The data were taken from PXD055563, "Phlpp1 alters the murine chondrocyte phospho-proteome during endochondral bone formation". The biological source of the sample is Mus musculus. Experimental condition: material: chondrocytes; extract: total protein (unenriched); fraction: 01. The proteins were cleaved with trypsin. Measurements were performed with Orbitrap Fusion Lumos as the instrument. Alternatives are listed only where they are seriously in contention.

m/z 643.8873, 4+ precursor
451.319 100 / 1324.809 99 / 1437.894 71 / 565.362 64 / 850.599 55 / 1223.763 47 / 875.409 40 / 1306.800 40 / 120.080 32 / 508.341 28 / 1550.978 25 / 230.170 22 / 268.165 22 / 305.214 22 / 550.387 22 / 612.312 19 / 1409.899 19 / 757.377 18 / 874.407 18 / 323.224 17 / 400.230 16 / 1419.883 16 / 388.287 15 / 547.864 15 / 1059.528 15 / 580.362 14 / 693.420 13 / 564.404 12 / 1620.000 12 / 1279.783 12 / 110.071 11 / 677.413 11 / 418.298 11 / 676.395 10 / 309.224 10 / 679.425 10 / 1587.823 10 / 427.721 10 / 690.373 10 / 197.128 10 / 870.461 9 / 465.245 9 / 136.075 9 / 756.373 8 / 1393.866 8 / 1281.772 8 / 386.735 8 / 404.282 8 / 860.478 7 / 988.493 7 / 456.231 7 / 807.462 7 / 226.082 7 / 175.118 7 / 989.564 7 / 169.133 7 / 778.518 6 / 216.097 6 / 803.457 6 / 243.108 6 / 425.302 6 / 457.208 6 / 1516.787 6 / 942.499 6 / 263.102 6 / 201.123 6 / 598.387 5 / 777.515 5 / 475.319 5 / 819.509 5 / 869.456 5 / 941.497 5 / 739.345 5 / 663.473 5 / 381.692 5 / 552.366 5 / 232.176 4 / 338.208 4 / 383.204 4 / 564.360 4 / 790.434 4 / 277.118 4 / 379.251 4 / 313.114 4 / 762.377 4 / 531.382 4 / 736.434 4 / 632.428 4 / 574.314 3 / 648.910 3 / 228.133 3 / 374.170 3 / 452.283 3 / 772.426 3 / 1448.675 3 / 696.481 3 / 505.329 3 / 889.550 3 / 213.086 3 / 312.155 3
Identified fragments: 451.319 y(1) | 508.341 y(2) | 565.362 y(3) | 693.420 y(4) | 807.462 y(5) | 418.298 b(1) | 850.599 b(2) | 547.864 b(4)^2 | 1223.763 b(5) | 1324.809 b(6) | 1437.894 b(7) | 1550.978 b(8) | 819.509 b(9)^2 | 676.395 y(4)-17 | 790.434 y(5)-17 | 1306.800 b(6)-18 | 1419.883 b(7)-18 | 1620.000 b(9)-18 | 1409.899 a(7) | 201.123 internal LS | 216.097 internal SQ | 243.108 internal QN | 277.118 internal FE | 374.170 internal PFE | 120.080 imm(F) | 305.214 cleaved tag
Top candidate: (+304.21)-LK(+304.21)PFETLLSQNQGGK(+304.21) 99%
Chemical formula: C98[13C]21H197N23[15N]6O32; Precursor error: -0.2 ppm; Share of listed intensity explained: 54%; Bonds covered: 13 of 14; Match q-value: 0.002; Measured neutral mass: 2571.520 Da; Cleavage: one end was not made by the enzyme; Order not shown by the fragments: P3-F4